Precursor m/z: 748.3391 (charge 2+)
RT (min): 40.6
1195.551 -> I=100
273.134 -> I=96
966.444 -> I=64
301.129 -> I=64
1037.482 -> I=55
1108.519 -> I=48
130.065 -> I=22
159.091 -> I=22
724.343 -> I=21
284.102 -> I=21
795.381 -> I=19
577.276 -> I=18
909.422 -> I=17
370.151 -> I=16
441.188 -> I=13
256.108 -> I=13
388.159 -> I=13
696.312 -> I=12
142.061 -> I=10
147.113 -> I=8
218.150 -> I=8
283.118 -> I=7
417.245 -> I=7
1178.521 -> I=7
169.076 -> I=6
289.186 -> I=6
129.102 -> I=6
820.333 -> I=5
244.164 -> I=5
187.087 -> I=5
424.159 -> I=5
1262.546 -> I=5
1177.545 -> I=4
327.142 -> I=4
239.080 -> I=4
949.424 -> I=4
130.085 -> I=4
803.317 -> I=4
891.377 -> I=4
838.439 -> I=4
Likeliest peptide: NWSAAGNAFC(+57.02)QAAK - 0.99
Chemical formula: C64H94N20O20S | Precursor error: -2.5 ppm | Cleavages seen: 12 of 13 | Observed mass: 1494.664 Da | Order taken from the database: N1-W2
Assigned peaks:
  1195.551 y(12)
  273.134 a(2)
  966.444 y(9)
  301.129 b(2)
  1037.482 y(10)
  1108.519 y(11)
  159.091 imm W
  724.343 y(6)
  284.102 b(2)-NH3
  795.381 y(7)
  577.276 y(5)
  909.422 y(8)
  370.151 b(3)-H2O
  441.188 b(4)-H2O
  388.159 b(3)
  147.113 y(1)
  218.150 y(2)
  283.118 b(2)-H2O
  417.245 y(4)
  1178.521 y(12)-NH3
  289.186 y(3)
  129.102 y(1)-H2O
  1177.545 y(12)-H2O
  949.424 y(9)-NH3
  130.085 y(1)-NH3

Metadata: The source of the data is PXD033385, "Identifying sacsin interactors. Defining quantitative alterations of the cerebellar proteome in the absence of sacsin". Species listed for the study: Homo sapiens and Mus musculus. The proteins had been digested by trypsin. Note that fragmentation was by HCD.